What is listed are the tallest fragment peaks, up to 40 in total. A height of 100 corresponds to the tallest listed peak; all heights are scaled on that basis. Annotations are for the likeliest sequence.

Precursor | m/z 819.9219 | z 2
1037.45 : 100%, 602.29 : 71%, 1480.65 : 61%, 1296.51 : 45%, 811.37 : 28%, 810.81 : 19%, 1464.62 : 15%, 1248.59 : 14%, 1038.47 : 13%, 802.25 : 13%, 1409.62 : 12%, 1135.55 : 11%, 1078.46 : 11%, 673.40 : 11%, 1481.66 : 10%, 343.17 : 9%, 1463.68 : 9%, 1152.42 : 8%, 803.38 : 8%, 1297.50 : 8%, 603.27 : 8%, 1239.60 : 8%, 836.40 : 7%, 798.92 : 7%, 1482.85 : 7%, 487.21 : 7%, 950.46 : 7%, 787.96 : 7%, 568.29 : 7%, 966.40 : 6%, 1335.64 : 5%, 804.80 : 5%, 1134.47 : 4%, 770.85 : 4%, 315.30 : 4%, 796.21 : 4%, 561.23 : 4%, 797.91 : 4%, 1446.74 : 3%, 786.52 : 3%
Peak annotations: a1+ 315.30; b1+ 343.17; y5+ 561.23; b4+ 602.29; b4+ isotope 603.27; b5+ 673.40; y7+ 803.38; precursor-H2O++ 810.81; b6+ 836.40; b7+ 950.46; y8+ 966.40; y9+ 1037.45; y9+ isotope 1038.47; b8+ 1078.46; y10-H2O+ 1134.47; b9+ 1135.55; y10+ 1152.42; y11+ 1239.60; b10+ 1248.59; y12+ 1296.51; y12+ isotope 1297.50; b11+ 1335.64; b12-H2O+ 1446.74; b12+ 1464.62
Putative peptide: (tmt)-IGSDAYNQGLSER
Confidence: confident
PTMs: a TMT 6/10/11-plex tag on the N-terminus; Molecular formula: C66[13C]4H112N19[15N]O25; Monoisotopic mass: 1637.8212 Da; Species: Escherichia coli; Stretches of unproven order: none

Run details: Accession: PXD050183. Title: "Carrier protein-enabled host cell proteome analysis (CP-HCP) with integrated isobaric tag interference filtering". Organism of origin: Escherichia coli. Proteins were cut into peptides with trypsin. Instrument: Orbitrap Fusion (fragmentation by CID). Low-resolution MS/MS; allow 0.5 m/z on fragment masses.